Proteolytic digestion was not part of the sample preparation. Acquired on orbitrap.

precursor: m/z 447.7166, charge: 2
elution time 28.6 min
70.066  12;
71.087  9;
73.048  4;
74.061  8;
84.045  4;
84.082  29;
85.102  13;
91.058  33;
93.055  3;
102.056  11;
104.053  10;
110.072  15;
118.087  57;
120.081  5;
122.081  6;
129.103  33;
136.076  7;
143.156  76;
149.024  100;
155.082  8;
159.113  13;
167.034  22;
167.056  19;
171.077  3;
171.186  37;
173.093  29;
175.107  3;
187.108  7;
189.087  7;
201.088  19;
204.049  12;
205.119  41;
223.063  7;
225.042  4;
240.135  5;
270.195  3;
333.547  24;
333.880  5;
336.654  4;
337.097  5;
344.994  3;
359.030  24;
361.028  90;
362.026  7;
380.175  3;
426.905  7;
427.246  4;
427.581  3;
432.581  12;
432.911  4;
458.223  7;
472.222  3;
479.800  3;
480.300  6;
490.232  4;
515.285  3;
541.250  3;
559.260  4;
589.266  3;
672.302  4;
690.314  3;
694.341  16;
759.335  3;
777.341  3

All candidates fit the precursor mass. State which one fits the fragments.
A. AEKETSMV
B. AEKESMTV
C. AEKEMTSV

C (AEKEMTSV).

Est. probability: 98%
Fragment ions:
m/z 74.061: imm(T)
m/z 84.045: imm(E-H2O)
m/z 84.082: imm(K-NH3)
m/z 102.056: imm(E)
m/z 104.053: imm(M)
m/z 118.087: y(1)
m/z 173.093: a(2)
m/z 187.108: y(2)-H2O
m/z 201.088: b(2)
m/z 205.119: y(2)
m/z 336.654: b(6)-H2O²⁺
m/z 380.175: b(7)-H2O²⁺
m/z 458.223: b(4)
m/z 490.232: internal KEMT
m/z 589.266: b(5)
m/z 672.302: b(6)-H2O
m/z 690.314: b(6)
m/z 694.341: y(6)
m/z 759.335: b(7)-H2O
m/z 777.341: b(7)